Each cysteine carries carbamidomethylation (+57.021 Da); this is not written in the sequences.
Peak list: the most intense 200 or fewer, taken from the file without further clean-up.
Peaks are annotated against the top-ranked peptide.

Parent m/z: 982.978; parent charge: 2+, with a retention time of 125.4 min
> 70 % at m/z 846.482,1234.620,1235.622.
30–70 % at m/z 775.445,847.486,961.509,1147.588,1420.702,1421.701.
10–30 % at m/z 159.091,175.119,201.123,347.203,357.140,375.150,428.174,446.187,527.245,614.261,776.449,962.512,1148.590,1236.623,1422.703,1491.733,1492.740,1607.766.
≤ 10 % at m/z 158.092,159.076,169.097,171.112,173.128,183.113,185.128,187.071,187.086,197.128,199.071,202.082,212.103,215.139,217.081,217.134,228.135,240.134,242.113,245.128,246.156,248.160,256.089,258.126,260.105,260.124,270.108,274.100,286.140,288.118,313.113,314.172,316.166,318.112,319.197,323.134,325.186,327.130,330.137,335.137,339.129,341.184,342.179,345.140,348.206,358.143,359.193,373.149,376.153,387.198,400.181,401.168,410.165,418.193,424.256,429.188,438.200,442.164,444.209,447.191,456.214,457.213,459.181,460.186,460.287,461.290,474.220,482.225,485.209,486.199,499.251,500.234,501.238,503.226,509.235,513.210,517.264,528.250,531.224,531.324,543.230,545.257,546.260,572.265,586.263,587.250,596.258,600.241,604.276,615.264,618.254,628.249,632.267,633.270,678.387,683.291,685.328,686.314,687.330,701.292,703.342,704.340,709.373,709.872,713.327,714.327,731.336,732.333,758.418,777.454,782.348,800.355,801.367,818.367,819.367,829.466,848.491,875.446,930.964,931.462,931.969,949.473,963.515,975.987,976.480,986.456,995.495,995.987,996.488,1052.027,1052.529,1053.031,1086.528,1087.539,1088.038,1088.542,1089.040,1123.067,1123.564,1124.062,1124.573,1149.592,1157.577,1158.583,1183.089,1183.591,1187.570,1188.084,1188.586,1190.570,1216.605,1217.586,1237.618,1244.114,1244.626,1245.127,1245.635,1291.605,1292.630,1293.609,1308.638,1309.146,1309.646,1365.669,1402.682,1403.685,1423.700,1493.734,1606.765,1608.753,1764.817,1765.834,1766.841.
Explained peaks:
175.119  y1
246.156  y2
347.203  y3
460.287  y4
531.324  y5
678.387  y6
775.445  y7
846.482  y8
961.509  y9
1147.588  y10
1234.620  y11
1420.702  y12
1491.733  y13
1606.765  y14
1764.817  y16
201.123  b2
359.193  b4
474.220  b5
545.257  b6
731.336  b7
818.367  b8
158.092  y1-NH3
758.418  y7-NH3
1216.605  y11-H2O
1217.586  y11-NH3
1402.682  y12-H2O
1403.685  y12-NH3
183.113  b2-H2O
240.134  b3-H2O
341.184  b4-H2O
527.245  b6-H2O
713.327  b7-H2O
800.355  b8-H2O
173.128  a2
517.264  a6
703.342  a7
159.076  internal TG
169.097  internal AP
185.128  internal AL
187.071  internal DA
197.128  internal LT-H2O
199.071  internal TD-H2O
215.139  internal LT
217.081  internal TD
217.134  internal PF-CO
242.113  internal TGT-H2O
245.128  internal PF
258.126  internal AW
260.124  internal TGT
270.108  internal TDA-H2O
288.118  internal TDA
316.166  internal APF
345.140  internal GTDA
373.149  internal DAW
375.150  internal TGTD
159.091  W immonium
348.206  y3 iso1
376.153  internal TGTD iso1
461.290  y4 iso1
528.250  b6-H2O iso1
546.260  b6 iso1
704.340  a7 iso1
714.327  b7-H2O iso1
732.333  b7 iso1
776.449  y7 iso1
777.454  y7 iso2
819.367  b8 iso1
847.486  y8 iso1
848.491  y8 iso2
962.512  y9 iso1
963.515  y9 iso2
1148.590  y10 iso1
1149.592  y10 iso2
1235.622  y11 iso1
1236.623  y11 iso2
1237.618  y11 iso3
1421.701  y12 iso1
1422.703  y12 iso2
1423.700  y12 iso3
1492.740  y13 iso1
1493.734  y13 iso2
1607.766  y14 iso1
1765.834  y16 iso1
1766.841  y16 iso2
Match: VTGTDAWSWDAPFALTAR (99%)
Mods: none | Formula: C90H129N23O27 | Backbone bonds with an ion: 15 of 17 | Source protein: Cyclase, putative (SPO0835, Q5LV67) | Organism: Ruegeria pomeroyi

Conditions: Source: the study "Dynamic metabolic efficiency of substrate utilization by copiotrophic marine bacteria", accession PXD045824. Species listed for the study: Alteromonas macleodii and Ruegeria pomeroyi DSS-3. The sample: strain: DSS-3; material: cells; medium: glucose + acetate. enzyme=trypsin. The measurements were made on Orbitrap Fusion.